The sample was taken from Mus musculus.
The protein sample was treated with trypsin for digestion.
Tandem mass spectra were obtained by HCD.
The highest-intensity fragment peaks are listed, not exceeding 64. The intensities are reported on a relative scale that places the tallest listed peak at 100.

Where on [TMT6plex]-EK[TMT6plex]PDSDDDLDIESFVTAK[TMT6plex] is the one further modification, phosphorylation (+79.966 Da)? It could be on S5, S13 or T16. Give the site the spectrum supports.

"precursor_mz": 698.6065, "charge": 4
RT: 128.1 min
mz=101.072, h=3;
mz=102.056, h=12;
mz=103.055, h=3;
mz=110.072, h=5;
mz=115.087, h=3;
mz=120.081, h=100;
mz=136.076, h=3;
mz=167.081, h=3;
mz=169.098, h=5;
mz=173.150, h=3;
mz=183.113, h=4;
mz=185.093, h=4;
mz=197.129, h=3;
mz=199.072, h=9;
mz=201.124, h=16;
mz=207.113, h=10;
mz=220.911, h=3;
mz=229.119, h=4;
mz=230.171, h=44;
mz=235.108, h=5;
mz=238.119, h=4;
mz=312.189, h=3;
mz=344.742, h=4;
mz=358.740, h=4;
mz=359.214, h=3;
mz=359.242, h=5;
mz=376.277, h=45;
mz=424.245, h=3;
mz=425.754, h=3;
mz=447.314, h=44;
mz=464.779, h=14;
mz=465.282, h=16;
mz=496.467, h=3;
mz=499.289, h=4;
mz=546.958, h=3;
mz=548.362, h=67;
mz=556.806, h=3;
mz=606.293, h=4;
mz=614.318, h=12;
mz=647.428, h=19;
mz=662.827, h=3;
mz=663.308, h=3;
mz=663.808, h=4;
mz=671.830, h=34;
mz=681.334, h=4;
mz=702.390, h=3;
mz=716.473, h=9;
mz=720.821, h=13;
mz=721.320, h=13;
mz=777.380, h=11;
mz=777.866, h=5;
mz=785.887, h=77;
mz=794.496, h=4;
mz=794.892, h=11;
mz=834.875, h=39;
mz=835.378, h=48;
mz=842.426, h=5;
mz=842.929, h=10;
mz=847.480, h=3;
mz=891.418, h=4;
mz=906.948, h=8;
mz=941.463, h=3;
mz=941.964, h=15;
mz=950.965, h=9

The site is S5, that is, [TMT6plex]-EK[TMT6plex]PDS[Phospho]DDDLDIESFVTAK[TMT6plex]. For b8++ at 720.821, b10++ at 834.875 and b11++ at 891.418, S5 gives a match and placement on S13 gives none. y3 at 548.362, y4 at 647.428 and b10++ at 834.875 can be explained by S5 but not by T16.

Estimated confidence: near certain
Fragment matches:
376.28 → y1
447.31 → y2
548.36 → y3
647.43 → y4
794.50 → y5
359.21 → b1
716.47 → b2
358.74 → b2++
464.78 → b4++
663.31 → b7++
720.82 → b8++
834.88 → b10++
891.42 → b11++
499.29 → b5-H3PO4++
556.81 → b6-H3PO4++
614.32 → b7-H3PO4++
671.83 → b8-H3PO4++
785.89 → b10-H3PO4++
842.43 → b11-H3PO4++
906.95 → b12-H3PO4++
183.11 → internal-VT-H2O
201.12 → internal-VT
207.11 → internal-SF-CO
229.12 → internal-DL
235.11 → internal-SF
102.06 → immonium E
120.08 → immonium F
230.17 → tag ion
465.28 → b4++ isotope
663.81 → b7++ isotope
721.32 → b8++ isotope
835.38 → b10++ isotope
842.93 → b11-H3PO4++ isotope